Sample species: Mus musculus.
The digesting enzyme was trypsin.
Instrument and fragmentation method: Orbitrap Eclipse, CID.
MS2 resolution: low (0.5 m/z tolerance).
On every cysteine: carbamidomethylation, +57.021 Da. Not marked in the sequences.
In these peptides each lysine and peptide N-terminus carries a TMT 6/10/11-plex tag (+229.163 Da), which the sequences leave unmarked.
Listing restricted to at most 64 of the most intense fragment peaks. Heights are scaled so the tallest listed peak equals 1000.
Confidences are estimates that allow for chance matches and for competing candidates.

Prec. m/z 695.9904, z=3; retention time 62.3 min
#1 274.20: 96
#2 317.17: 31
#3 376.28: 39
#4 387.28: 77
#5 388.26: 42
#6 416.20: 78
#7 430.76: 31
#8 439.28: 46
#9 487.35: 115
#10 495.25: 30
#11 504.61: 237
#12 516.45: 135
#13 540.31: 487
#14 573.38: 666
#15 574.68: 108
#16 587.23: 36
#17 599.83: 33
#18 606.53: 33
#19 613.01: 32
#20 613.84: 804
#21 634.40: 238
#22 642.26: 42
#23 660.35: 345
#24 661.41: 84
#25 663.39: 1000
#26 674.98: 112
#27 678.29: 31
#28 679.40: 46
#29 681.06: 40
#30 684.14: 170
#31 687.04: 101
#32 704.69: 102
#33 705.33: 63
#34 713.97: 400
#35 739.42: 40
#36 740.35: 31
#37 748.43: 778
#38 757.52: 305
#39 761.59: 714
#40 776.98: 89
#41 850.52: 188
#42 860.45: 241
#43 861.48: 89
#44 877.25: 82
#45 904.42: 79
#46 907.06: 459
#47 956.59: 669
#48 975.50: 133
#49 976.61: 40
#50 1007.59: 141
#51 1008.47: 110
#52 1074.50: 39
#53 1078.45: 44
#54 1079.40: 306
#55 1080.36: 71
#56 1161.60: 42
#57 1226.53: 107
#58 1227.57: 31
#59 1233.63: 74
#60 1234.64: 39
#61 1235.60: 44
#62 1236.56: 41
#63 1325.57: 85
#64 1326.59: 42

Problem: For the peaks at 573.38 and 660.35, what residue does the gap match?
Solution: Here the gap is 86.97, a match for serine (S) with its residue mass of 87.03.

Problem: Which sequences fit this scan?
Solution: CPDCDMAFVTSGELVR (99%)

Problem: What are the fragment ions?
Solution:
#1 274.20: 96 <y2>
#2 317.17: 31 <none>
#3 376.28: 39 <none>
#4 387.28: 77 <y3>
#5 388.26: 42 <none>
#6 416.20: 78 <none>
#7 430.76: 31 <y8++>
#8 439.28: 46 <none>
#9 487.35: 115 <b2>
#10 495.25: 30 <none>
#11 504.61: 237 <y9++>
#12 516.45: 135 <y4>
#13 540.31: 487 <none>
#14 573.38: 666 <y5>
#15 574.68: 108 <none>
#16 587.23: 36 <none>
#17 599.83: 33 <none>
#18 606.53: 33 <none>
#19 613.01: 32 <none>
#20 613.84: 804 <b8++>
#21 634.40: 238 <none>
#22 642.26: 42 <none>
#23 660.35: 345 <y6>
#24 661.41: 84 <y6 isotope>
#25 663.39: 1000 <none>
#26 674.98: 112 <none>
#27 678.29: 31 <none>
#28 679.40: 46 <none>
#29 681.06: 40 <none>
#30 684.14: 170 <none>
#31 687.04: 101 <none>
#32 704.69: 102 <none>
#33 705.33: 63 <none>
#34 713.97: 400 <b10++>
#35 739.42: 40 <none>
#36 740.35: 31 <none>
#37 748.43: 778 <b11-H2O++>
#38 757.52: 305 <b11++>
#39 761.59: 714 <y7>
#40 776.98: 89 <b12-H2O++>
#41 850.52: 188 <b13++>
#42 860.45: 241 <y8>
#43 861.48: 89 <y8 isotope>
#44 877.25: 82 <b5>
#45 904.42: 79 <none>
#46 907.06: 459 <b14++>
#47 956.59: 669 <b15++>
#48 975.50: 133 <none>
#49 976.61: 40 <none>
#50 1007.59: 141 <y9>
#51 1008.47: 110 <none>
#52 1074.50: 39 <none>
#53 1078.45: 44 <y10>
#54 1079.40: 306 <b7>
#55 1080.36: 71 <b7 isotope>
#56 1161.60: 42 <none>
#57 1226.53: 107 <b8>
#58 1227.57: 31 <b8 isotope>
#59 1233.63: 74 <none>
#60 1234.64: 39 <none>
#61 1235.60: 44 <none>
#62 1236.56: 41 <none>
#63 1325.57: 85 <b9>
#64 1326.59: 42 <b9 isotope>

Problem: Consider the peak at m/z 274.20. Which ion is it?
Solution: m/z 274.20 represents y2, namely the last 2 residues (VR), charge 1+.